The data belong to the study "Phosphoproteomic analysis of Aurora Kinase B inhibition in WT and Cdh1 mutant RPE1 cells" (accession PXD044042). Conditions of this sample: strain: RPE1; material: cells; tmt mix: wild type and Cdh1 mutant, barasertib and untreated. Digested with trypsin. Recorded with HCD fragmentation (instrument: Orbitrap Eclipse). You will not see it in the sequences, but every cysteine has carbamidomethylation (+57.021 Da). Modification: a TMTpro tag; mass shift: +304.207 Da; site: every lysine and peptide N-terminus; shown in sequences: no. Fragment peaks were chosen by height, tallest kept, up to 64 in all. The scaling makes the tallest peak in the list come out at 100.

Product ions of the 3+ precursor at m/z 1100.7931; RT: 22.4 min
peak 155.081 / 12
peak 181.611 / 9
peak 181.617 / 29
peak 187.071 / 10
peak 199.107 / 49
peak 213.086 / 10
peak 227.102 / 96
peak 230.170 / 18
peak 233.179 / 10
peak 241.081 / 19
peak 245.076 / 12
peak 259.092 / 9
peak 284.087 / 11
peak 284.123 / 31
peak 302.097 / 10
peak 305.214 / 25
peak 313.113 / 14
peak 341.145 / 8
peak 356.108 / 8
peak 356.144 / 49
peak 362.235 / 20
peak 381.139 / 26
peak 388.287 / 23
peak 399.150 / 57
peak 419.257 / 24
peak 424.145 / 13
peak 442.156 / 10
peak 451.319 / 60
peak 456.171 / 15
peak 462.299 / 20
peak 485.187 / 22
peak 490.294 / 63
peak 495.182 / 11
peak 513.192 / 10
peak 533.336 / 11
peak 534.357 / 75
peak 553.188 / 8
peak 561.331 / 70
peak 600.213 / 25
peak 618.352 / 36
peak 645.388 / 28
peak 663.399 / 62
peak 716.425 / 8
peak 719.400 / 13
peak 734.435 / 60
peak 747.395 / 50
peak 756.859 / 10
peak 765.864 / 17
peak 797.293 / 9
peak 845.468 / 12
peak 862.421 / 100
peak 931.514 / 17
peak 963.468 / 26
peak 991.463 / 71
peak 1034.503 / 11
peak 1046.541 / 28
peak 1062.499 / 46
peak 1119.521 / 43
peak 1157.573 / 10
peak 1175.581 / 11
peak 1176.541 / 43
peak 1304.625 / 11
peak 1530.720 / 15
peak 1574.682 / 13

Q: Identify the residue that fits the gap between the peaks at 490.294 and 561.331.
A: The residue mass of alanine (A) is 71.037, which matches the gap of 71.037.

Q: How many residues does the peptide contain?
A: 26 amino acid residues.

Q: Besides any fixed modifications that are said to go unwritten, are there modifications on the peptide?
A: Yes. Modification list: phosphorylation on S21 and phosphorylation on T25.

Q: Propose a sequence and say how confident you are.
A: GGAAGEDEAGGPEGDPEEEDS[Phospho]QAET[Phospho]K, probability 99%

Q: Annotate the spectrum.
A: 451.319 y1 | 362.235 b1 | 419.257 b2 | 490.294 b3 | 561.331 b4 | 618.352 b5 | 747.395 b6 | 862.421 b7 | 991.463 b8 | 1062.499 b9 | 1119.521 b10 | 1176.541 b11 | 1574.682 b15 | 534.357 y2-H3PO4 | 663.399 y3-H3PO4 | 734.435 y4-H3PO4 | 462.299 a3 | 533.336 a4 | 719.400 a6 | 963.468 a8 | 1034.503 a9 | 155.081 int GP | 187.071 int GE | 199.107 int PE-CO | 213.086 int DP | 227.102 int PE | 241.081 int EE-H2O | 245.076 int ED | 259.092 int EE | 284.087 int GED-H2O | 284.123 int GPE | 302.097 int GED | 341.145 int GGPE | 356.144 int PEE | 399.150 int PEGD | 485.187 int PEEE | 600.213 int PEEED | 305.214 intact tag

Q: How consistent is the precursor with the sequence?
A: Error in ppm: +1.5 (calculated m/z 1100.7914).

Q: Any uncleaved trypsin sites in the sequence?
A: No, none.